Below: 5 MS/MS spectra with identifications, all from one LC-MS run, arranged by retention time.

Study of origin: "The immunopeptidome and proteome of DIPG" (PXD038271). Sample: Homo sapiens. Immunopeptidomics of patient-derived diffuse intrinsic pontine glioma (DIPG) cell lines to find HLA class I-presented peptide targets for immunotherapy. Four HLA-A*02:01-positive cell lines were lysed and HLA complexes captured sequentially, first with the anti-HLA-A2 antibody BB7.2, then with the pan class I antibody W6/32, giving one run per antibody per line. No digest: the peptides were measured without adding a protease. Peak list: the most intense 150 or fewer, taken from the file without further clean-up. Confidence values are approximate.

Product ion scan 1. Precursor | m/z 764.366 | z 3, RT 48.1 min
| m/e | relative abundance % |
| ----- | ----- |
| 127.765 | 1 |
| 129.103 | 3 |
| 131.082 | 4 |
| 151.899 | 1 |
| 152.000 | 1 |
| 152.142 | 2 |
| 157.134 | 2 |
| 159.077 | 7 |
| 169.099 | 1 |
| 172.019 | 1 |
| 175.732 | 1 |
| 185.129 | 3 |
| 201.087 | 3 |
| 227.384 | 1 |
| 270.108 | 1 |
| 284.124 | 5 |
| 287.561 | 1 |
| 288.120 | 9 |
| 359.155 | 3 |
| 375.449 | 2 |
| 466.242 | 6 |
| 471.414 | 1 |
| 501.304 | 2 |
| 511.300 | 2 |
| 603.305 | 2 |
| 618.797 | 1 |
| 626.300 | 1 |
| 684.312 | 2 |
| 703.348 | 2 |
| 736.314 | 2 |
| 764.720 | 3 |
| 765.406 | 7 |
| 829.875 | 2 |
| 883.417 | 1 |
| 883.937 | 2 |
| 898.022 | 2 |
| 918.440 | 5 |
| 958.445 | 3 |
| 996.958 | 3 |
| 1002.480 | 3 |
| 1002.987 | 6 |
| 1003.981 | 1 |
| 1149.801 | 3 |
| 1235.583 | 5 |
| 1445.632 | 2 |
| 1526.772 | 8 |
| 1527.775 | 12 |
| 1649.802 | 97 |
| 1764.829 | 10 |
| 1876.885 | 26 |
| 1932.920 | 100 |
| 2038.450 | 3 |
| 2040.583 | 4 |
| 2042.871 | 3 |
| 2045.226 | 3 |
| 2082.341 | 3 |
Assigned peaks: 131.082 -> a2, 159.077 -> b2, 169.099 -> internal AP, 201.087 -> internal AE, 270.108 -> b3-H2O, 284.124 -> internal PAD, 288.120 -> b3, 359.155 -> b4, 466.242 -> y4, 703.348 -> y13++, 918.440 -> y17++, 958.445 -> y18-NH3++, 1002.480 -> y19++, 1002.987 -> y19++ M+1, 1235.583 -> y11, 1649.802 -> y15, 1764.829 -> y16, 1932.920 -> y18
Shortlist:
* SAEAPADPFAVPEGRSQDARGY: 90%
Molecular formula: C98H147N29O35
Calculated mass: 2290.0614 Da
Cleavages seen: 9 of 21
Protein: Type-1 angiotensin II receptor-associated protein (AGTRAP, Q6RW13)
Location: 138-159
Species: Homo sapiens

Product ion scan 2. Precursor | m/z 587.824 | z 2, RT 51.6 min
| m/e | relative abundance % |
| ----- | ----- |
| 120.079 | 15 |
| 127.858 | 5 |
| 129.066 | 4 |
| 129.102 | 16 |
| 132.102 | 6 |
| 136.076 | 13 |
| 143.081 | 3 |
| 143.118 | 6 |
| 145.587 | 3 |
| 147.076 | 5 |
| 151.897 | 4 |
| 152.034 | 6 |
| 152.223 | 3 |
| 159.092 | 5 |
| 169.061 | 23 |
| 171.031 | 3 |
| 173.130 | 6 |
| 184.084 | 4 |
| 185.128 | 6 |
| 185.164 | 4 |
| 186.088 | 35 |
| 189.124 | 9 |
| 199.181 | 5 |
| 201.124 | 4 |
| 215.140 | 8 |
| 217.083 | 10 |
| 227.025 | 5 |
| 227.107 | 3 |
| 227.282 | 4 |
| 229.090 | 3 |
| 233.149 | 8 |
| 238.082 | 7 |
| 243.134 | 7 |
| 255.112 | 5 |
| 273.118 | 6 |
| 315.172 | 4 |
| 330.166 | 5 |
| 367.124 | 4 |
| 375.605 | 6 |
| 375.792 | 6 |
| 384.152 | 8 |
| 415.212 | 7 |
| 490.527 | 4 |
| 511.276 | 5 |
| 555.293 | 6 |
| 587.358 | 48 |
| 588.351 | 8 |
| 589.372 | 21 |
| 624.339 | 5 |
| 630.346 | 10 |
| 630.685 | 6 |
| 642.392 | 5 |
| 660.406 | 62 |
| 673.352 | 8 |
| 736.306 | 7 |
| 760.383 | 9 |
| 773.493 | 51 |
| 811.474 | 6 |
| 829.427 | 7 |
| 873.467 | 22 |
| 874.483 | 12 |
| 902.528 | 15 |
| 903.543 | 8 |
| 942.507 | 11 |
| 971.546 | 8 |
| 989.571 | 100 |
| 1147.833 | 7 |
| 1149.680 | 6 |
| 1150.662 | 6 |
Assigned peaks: 132.102 -> y1, 169.061 -> b2-NH3, 185.128 -> internal LA, 186.088 -> b2, 215.140 -> y2-H2O, 217.083 -> internal SE, 233.149 -> y2, 243.134 -> internal EL, 255.112 -> b3-H2O, 273.118 -> b3, 330.166 -> internal SEL, 384.152 -> b4-H2O, 415.212 -> b8++, 642.392 -> y6-H2O, 660.406 -> y6, 773.493 -> y7, 829.427 -> b8, 902.528 -> y8, 942.507 -> b9, 971.546 -> y9-H2O, 989.571 -> y9
Shortlist:
* GQSELASRLTL: 99%
Molecular formula: C49H87N15O18
Calculated mass: 1173.6354 Da
Cleavages seen: 7 of 10
Protein: Maspardin (SPG21, Q9NZD8)
Location: 192-202
Species: Homo sapiens

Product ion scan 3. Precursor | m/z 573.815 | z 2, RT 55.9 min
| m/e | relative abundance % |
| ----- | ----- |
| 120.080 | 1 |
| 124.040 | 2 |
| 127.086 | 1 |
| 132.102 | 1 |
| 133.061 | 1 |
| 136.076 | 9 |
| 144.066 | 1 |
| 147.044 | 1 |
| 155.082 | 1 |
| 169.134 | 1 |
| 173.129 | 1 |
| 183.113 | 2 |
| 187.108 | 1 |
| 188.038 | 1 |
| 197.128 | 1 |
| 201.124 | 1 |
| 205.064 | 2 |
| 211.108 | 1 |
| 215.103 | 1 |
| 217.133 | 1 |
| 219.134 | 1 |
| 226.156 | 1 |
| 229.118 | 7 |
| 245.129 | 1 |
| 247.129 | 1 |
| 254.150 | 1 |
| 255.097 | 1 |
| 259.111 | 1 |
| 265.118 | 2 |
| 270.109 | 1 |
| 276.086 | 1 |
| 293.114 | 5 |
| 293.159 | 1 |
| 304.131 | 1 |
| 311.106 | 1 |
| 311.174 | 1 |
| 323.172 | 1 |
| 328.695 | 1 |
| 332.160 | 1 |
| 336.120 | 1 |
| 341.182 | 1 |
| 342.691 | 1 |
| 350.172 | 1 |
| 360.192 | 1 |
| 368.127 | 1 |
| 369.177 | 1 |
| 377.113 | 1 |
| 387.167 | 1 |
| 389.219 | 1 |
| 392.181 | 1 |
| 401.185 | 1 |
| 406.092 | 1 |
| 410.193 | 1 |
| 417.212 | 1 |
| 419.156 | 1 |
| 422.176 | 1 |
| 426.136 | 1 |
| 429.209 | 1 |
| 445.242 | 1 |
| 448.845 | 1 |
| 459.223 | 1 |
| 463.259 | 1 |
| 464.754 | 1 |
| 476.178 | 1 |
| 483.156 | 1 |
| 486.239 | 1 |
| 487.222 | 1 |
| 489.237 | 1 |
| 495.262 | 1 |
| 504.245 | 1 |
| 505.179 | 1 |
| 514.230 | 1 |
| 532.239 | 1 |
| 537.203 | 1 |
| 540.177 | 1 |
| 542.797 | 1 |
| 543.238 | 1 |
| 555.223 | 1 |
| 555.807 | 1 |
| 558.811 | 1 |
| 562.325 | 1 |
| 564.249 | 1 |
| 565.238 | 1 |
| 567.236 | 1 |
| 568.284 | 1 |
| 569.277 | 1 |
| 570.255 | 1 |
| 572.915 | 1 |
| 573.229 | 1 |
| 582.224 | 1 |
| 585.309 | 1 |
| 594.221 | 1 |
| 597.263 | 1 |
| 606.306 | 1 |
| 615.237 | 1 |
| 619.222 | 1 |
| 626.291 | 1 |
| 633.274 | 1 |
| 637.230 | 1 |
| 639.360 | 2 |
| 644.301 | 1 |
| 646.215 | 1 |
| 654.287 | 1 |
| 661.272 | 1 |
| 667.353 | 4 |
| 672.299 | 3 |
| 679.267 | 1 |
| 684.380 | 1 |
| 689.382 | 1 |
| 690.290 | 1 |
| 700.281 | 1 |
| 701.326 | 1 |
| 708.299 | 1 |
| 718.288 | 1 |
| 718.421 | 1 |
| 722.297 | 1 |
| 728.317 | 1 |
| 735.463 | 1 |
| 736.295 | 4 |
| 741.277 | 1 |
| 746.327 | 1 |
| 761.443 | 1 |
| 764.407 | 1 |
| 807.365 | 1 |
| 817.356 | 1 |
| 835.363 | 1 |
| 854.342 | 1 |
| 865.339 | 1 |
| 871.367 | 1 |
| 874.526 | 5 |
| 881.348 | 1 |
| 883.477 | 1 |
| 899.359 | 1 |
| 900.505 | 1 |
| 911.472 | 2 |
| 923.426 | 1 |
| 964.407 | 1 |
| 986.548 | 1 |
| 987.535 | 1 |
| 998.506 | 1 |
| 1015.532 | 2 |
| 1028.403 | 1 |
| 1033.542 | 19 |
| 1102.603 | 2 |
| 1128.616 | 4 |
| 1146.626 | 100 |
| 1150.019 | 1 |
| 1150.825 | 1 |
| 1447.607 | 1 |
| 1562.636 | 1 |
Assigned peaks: 120.080 -> imm. F, 132.102 -> y1, 144.066 -> b1, 201.124 -> y2-H2O, 219.134 -> y2, 255.097 -> b2-H2O, 293.159 -> b4++, 342.691 -> b5++, 429.209 -> b3, 445.242 -> y4-H2O, 463.259 -> y4, 464.754 -> b7++, 562.325 -> y5, 568.284 -> b4-NH3, 585.309 -> b4, 667.353 -> b5-NH3, 684.380 -> b5, 718.421 -> y6, 764.407 -> b6-NH3, 874.526 -> y7, 911.472 -> b7-NH3, 986.548 -> y8-NH3, 987.535 -> a8, 998.506 -> b8-NH3, 1015.532 -> b8, 1146.626 -> precursor
Shortlist:
* (+42.01)-TERRVPFSL: 90%
Molecular formula: C51H83N15O15
Calculated mass: 1145.6193 Da
Cleavages seen: 7 of 8
Protein: Heat shock protein beta-1 (HSPB1, P04792)
Location: 2-10
Species: Homo sapiens
Likely interfering peptide: GM(+15.99)YDGPVYEV [z=2] - 205.064 -> b2, 247.129 -> y2, 368.127 -> b3, 410.193 -> y3, 483.156 -> b4, 540.177 -> b5, 637.230 -> b6, 736.295 -> b7, 899.359 -> b8, 1028.403 -> b9

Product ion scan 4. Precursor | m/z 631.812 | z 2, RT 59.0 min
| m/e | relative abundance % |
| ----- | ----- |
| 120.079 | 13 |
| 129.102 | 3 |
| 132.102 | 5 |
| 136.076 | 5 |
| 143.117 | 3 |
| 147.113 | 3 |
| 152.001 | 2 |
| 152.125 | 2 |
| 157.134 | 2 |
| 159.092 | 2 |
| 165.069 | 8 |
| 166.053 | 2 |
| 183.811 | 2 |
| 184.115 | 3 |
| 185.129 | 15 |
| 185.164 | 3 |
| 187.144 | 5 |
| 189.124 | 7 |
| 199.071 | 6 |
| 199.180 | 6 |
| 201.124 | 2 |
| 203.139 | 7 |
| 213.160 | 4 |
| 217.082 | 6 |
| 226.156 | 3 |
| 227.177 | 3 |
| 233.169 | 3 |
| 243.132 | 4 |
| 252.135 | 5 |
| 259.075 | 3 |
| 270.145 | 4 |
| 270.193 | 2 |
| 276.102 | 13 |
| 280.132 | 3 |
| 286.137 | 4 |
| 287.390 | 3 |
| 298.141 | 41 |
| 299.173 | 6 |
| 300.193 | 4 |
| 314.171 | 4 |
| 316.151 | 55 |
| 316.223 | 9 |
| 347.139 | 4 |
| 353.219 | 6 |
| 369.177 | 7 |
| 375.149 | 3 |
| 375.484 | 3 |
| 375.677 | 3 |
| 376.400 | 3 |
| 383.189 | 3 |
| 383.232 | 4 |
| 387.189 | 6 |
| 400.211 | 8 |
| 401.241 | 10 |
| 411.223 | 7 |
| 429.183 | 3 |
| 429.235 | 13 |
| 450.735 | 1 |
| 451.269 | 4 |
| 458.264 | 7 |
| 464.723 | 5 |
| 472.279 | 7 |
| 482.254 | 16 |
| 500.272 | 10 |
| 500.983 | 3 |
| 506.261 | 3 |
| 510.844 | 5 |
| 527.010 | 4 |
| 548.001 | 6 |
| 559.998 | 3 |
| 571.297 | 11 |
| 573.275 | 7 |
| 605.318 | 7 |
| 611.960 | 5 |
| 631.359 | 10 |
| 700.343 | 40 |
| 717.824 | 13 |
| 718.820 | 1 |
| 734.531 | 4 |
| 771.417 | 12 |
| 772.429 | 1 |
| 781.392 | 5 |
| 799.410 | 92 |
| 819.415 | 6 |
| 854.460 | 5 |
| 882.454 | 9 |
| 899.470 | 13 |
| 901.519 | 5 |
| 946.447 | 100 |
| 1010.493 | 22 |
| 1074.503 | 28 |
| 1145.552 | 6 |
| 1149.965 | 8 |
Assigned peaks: 159.092 -> imm. W, 189.124 -> y2, 270.193 -> b2, 299.173 -> y3-H2O, 347.139 -> internal M(+15.99)QA, 400.211 -> b6++, 464.723 -> b7-H2O++, 571.297 -> b4, 573.275 -> b9++, 700.343 -> b5, 771.417 -> a6, 781.392 -> b6-H2O, 799.410 -> b6, 882.454 -> b7-CH4SO, 946.447 -> b7, 1074.503 -> b8, 1145.552 -> b9
Shortlist:
* RLWDEVM(+15.99)QAV: 99%
Molecular formula: C55H87N15O17S
Calculated mass: 1261.6125 Da
Cleavages seen: 7 of 9
Protein: TRPM8 channel-associated factor 1 (TCAF1, Q9Y4C2)
Location: 689-698
Species: Homo sapiens

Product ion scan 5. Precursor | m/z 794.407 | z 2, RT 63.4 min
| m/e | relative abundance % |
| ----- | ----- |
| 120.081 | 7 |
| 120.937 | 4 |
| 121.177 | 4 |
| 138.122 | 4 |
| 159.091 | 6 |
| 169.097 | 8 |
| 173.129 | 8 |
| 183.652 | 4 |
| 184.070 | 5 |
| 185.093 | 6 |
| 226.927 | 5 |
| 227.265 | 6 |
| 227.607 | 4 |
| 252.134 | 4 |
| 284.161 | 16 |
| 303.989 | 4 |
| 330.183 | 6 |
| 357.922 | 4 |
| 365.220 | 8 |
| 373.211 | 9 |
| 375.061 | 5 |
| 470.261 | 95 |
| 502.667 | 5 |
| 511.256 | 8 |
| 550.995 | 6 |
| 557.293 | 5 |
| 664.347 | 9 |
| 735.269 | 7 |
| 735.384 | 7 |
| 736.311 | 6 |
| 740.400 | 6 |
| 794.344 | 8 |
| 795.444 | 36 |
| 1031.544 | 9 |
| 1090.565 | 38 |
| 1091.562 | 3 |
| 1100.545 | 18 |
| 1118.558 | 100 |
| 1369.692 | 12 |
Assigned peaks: 120.081 -> imm. F, 185.093 -> b2, 252.134 -> internal PPG, 284.161 -> b3, 365.220 -> internal PPGL, 373.211 -> y4, 470.261 -> y5, 557.293 -> y6, 740.400 -> b8, 1090.565 -> a12, 1091.562 -> a12 M+1, 1100.545 -> b12-H2O, 1118.558 -> b12, 1369.692 -> b15
Shortlist:
* (+42.01)-AAVGRVGSFGSSPPGLS: 90%
Molecular formula: C69H110N20O23
Calculated mass: 1586.8053 Da
Cleavages seen: 7 of 16
Protein: Cytoplasmic dynein 1 light intermediate chain 1 (DYNC1LI1, Q9Y6G9)
Location: 2-18
Species: Homo sapiens